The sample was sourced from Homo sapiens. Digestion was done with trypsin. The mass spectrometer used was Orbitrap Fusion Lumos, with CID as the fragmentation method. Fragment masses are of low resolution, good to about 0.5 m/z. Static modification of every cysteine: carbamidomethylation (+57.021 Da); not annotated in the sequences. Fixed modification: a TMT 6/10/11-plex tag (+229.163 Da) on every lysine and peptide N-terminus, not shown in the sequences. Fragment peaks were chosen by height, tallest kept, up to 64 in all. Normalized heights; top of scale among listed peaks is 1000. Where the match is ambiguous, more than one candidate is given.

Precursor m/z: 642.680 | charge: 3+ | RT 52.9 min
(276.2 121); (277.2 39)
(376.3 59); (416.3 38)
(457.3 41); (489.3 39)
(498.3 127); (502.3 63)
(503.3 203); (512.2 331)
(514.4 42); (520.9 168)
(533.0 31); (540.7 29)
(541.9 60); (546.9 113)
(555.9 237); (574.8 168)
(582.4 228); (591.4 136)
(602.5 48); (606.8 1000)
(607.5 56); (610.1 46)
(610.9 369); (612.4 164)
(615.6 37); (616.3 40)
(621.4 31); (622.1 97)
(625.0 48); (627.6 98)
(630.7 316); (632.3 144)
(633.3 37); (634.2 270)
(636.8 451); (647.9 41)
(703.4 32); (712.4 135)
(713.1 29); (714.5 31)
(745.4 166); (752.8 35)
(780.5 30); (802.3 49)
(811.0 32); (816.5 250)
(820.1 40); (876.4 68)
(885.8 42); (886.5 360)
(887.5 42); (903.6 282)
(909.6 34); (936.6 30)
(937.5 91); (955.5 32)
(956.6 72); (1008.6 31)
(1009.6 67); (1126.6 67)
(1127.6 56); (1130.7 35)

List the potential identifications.
GAVGLSGDHSALESQIR
How sure: high, 99%
Runners-up: none close

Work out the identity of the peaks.
416.3 y3, 457.3 b3, 503.3 y4, 512.2 b9^2+, 514.4 b4, 520.9 y9^2+, 546.9 b10-H2O^2+, 555.9 b10^2+, 582.4 b11-H2O^2+, 591.4 b11^2+, 606.8 y11^2+, 627.6 b5, 632.3 y5, 633.3 y5 isotope, 636.8 parent-H2O^3+, 647.9 b12^2+, 712.4 b13^2+, 714.5 b6, 745.4 y6, 816.5 y7, 820.1 b15^2+, 876.4 b16^2+, 886.5 b8, 887.5 b8 isotope, 903.6 y8

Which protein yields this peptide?
Nesprin-1 (SYNE1, Q8NF91), residues 8320 to 8336.

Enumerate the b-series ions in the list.
b3, b4, b5, b6, b8, b9, b10, b11, b12, b13, b15 and b16.

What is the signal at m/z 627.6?
The ion at m/z 627.6 is b5, corresponding to the first 5 residues (GAVGL), charge 1+.